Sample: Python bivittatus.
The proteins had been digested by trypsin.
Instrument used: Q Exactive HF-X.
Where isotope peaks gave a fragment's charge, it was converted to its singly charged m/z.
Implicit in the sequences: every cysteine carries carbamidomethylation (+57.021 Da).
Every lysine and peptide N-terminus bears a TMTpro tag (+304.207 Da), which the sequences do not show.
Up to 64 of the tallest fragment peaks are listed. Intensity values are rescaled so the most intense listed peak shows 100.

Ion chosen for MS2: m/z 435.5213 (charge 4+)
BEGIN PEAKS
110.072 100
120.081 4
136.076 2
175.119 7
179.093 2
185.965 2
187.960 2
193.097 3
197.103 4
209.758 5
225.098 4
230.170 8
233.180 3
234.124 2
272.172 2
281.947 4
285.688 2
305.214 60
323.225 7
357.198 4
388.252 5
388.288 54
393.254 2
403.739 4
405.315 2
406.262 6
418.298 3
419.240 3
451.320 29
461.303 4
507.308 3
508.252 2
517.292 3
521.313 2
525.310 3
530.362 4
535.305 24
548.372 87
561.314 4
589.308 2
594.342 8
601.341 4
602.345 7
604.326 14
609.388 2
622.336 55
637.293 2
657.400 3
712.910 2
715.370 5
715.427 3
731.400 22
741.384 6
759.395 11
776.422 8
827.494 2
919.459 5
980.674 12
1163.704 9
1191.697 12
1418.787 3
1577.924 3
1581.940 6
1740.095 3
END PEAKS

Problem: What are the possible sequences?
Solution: TESHKPK
Match probability: 99%
Close rivals: n/a

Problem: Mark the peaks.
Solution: {"Imm-H": 110.072, "internal-SH-CO": 197.103, "internal-SH": 225.098, "whole tag": 305.214, "b1": 406.262, "y1": 451.320, "a2": 507.308, "b2-H2O": 517.292, "y2-H2O": 530.362, "b2": 535.305, "y2": 548.372, "a3": 594.342, "b3-H2O": 604.326, "b3": 622.336, "internal-SHK": 657.400, "a4": 731.400, "b4-H2O": 741.384, "b4": 759.395, "y3": 980.674, "a5": 1163.704, "b5": 1191.697}